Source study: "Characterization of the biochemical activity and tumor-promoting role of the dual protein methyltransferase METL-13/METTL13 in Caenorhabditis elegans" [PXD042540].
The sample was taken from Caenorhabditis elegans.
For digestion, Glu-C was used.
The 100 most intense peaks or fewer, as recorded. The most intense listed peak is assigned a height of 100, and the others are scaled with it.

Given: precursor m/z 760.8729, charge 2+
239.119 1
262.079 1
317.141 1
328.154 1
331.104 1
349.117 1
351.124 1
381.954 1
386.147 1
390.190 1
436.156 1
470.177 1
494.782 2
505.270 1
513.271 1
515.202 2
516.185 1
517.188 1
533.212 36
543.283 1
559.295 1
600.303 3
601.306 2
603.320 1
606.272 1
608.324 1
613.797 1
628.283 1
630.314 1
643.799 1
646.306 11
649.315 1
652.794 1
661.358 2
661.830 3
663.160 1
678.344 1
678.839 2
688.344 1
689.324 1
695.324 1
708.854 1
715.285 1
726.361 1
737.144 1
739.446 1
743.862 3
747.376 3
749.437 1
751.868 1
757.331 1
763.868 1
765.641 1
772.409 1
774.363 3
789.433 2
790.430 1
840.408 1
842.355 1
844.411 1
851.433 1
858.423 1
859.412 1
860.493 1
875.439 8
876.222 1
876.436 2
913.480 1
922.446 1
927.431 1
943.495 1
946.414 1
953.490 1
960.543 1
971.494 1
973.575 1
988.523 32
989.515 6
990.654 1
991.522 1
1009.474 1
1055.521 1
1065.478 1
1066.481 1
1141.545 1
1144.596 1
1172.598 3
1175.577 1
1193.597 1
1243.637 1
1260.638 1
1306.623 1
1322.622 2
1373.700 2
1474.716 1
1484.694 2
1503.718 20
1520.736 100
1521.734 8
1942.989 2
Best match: AQQKGSFQLPSSNE - very strong
Modified residues: none
Molecular formula: C64H101N19O24
Calculated mass: 1519.7267 Da
Share of listed intensity explained: 74%
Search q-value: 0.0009
Protein's organism: Caenorhabditis elegans
Precursor neutral mass: 1519.731 Da
Ion assignments: 533.212 (y5+), 646.306 (y6+), 774.363 (y7+), 1065.478 (y10+), 1193.597 (y11+), 513.271 (b5+), 600.303 (b6+), 747.376 (b7+), 875.439 (b8+), 988.523 (b9+), 543.283 (b10++), 1172.598 (b11+), 630.314 (b12++), 1373.700 (b13+), 515.202 (y5-H2O+), 516.185 (y5-NH3+), 628.283 (y6-H2O+), 757.331 (y7-NH3+), 1175.577 (y11-H2O+), 858.423 (b8-NH3+), 971.494 (b9-NH3+), 678.344 (b13-H2O++), 678.839 (b13-NH3++), 751.868 (prec-H2O++), 1520.736 (prec+), 517.188 (y5-NH3+ M+1), 601.306 (b6+ M+1), 876.436 (b8+ M+1), 1066.481 (y10+ M+1), 1521.734 (prec+ M+1)